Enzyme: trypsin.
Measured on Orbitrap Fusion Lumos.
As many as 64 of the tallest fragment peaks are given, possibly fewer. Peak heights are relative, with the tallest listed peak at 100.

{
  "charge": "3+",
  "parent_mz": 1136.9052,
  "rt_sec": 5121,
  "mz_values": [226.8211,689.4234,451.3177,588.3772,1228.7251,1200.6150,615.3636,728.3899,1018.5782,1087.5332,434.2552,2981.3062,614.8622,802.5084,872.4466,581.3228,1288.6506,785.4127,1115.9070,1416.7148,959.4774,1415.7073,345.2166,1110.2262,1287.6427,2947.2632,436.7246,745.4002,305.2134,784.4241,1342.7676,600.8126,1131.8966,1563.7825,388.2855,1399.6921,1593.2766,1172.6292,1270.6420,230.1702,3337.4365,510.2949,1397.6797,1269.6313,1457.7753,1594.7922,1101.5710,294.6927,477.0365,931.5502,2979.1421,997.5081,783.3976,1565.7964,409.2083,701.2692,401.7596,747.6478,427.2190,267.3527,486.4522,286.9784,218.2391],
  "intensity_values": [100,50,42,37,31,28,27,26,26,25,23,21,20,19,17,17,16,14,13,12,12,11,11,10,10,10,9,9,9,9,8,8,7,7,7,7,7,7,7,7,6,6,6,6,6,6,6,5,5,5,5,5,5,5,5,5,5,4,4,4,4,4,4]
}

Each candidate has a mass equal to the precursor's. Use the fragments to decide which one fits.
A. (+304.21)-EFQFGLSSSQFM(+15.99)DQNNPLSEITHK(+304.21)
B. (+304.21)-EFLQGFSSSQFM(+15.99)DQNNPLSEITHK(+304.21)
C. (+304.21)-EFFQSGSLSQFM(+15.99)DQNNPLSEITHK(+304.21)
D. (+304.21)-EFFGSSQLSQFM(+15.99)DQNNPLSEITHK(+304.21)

D, that is, (+304.21)-EFFGSSQLSQFM(+15.99)DQNNPLSEITHK(+304.21).

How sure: confident
Fragment annotation: 294.69 (y2²⁺); 305.21 (tag ion); 345.22 (y3²⁺); 401.76 (y4²⁺); 427.22 (PLSE internal); 434.26 (b1); 451.32 (y1); 581.32 (b2); 588.38 (y2); 614.86 (y8²⁺); 615.36 (y8²⁺ isotope); 689.42 (y3); 728.39 (b3); 784.42 (y11-NH3²⁺); 785.41 (b4); 802.51 (y4); 872.45 (b5); 931.55 (y5); 959.48 (b6); 997.51 (y14²⁺); 1018.58 (y6); 1087.53 (b7); 1172.63 (a8); 1200.62 (b8); 1228.73 (y8); 1269.63 (b9-H2O); 1270.64 (b9-H2O isotope); 1287.64 (b9); 1342.77 (y9); 1415.71 (b10); 1416.71 (b10 isotope)